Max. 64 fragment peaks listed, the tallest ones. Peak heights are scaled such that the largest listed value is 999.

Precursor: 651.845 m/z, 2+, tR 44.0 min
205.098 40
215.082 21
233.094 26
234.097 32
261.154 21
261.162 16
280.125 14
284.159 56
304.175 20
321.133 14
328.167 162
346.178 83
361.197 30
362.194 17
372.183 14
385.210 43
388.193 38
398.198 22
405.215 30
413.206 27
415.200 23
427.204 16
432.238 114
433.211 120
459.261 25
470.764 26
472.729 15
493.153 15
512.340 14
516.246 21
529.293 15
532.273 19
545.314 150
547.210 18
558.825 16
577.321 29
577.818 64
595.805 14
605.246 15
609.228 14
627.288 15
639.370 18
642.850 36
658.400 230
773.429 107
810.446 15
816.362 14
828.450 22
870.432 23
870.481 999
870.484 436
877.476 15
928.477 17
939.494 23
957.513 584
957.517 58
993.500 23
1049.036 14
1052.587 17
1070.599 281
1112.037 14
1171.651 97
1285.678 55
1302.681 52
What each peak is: 361.197 -> y2 +WR; 432.238 -> y3 +A; 545.314 -> y4 +L; 658.400 -> y5 +L; 773.429 -> y6 +D; 870.484 -> y7 +P; 957.517 -> y8 +S; 1070.599 -> y9 +L; 1171.651 -> y10 +T; 233.094 -> b2 +MT; 346.178 -> b3 +L; 433.211 -> b4 +S; 939.494 -> y8-H2O; 1052.587 -> y9-H2O; 577.321 -> y10-H2O²⁺; 577.818 -> y10-NH3²⁺; 215.082 -> b2-H2O; 328.167 -> b3-H2O; 415.200 -> b4-H2O; 627.288 -> b6-H2O; 205.098 -> a2; 405.215 -> a4; 642.850 -> precursor-H2O²⁺; 1302.681 -> precursor; 413.206 -> int(LSPD)
Candidates: {"MTLSPDLLAWR": "99%"}
Modified residues: none
Chemical formula: C59H95N15O16S
Backbone bonds with an ion: 9 of 10
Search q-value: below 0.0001
Protein match: EcsC family protein (CCNA_01786, A0A0H3CAB3)
Location: 1-11
Protein's organism: Caulobacter vibrioides
Neutral mass: 1301.675 Da
Residues whose order the peaks leave open: W10-R11

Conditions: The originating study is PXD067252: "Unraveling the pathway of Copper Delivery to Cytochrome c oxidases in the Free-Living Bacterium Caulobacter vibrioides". Sample from Caulobacter vibrioides NA1000. Sample conditions: strain: NA1000; material: whole cells. The protein sample was treated with trypsin for digestion. Note that the instrument was timsTOF Pro.